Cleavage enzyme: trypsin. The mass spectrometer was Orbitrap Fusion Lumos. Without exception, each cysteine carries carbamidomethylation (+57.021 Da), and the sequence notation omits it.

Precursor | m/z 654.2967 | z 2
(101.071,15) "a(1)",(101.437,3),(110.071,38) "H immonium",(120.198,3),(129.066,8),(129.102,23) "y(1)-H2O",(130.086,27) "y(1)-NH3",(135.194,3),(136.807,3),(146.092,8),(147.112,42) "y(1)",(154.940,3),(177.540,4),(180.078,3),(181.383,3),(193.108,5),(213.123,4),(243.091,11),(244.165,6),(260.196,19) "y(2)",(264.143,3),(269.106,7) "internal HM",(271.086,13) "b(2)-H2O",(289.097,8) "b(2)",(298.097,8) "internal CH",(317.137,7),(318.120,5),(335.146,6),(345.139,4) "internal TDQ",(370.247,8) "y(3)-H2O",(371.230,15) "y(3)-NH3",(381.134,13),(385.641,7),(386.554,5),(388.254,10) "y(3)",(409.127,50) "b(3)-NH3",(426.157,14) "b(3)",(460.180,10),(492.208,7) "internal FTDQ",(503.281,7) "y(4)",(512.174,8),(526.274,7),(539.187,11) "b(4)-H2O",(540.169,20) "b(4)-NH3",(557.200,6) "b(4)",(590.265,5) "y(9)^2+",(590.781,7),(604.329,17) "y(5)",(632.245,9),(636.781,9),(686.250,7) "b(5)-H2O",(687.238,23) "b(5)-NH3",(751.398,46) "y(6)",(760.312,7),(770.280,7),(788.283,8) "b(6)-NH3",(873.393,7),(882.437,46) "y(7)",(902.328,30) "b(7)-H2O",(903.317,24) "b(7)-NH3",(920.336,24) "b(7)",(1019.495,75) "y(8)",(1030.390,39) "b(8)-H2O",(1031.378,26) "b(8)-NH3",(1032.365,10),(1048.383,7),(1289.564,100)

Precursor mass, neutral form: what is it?
1306.579 Da, found by subtracting 1.00728 from the m/z and multiplying the difference by 2.

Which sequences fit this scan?
QCHMFTDQIK (confident, 99%)

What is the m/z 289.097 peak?
m/z 289.097 is identified as b(2), representing the first 2 residues (QC), charge 1+.